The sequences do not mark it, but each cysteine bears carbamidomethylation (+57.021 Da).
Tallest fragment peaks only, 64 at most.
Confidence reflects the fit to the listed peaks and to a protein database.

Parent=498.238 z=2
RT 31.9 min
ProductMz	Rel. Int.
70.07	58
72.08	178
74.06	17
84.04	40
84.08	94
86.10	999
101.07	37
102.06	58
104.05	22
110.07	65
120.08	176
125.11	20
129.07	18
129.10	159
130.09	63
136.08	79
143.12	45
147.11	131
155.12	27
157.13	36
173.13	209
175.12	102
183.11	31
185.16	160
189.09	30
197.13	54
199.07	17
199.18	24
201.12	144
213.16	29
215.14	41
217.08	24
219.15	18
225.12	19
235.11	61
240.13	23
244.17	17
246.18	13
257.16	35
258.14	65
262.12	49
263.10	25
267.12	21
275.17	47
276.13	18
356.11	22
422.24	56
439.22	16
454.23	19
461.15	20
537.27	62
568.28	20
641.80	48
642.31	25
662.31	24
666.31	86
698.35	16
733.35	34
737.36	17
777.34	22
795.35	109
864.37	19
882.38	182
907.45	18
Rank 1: LSEEDFQK
How sure: 99%
Theoretical neutral mass: 994.4607 Da
Share of listed intensity explained: 68%
Source protein: Eukaryotic translation initiation factor 4 gamma 3-like (A0A7M6UG08)
Organism: Nasonia vitripennis
What each peak is: y1 at 147.11, y2 at 275.17, y3 at 422.24, y4 at 537.27, y5 at 666.31, y6 at 795.35, y7 at 882.38, b2 at 201.12, y1-H2O at 129.10, y1-NH3 at 130.09, y2-H2O at 257.16, y2-NH3 at 258.14, y6-H2O at 777.34, y7-H2O at 864.37, b2-H2O at 183.11, a2 at 173.13, internal-SE-CO at 189.09, internal-SE-H2O at 199.07, internal-SE at 217.08, internal-DF-CO at 235.11, internal-DF at 263.10, internal-FQ at 276.13, internal-SEED at 461.15, imm E-H2O at 84.04, imm K-NH3 at 84.08, imm L/I at 86.10, imm Q at 101.07, imm E at 102.06, imm F at 120.08

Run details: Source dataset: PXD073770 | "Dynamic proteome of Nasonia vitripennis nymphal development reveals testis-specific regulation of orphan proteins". Sampled organism(s): Nasonia vitripennis. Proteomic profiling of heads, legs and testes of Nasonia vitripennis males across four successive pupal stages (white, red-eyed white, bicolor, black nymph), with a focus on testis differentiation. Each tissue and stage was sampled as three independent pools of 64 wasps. The proteins were cleaved with trypsin. Spectrometer: Q Exactive HF.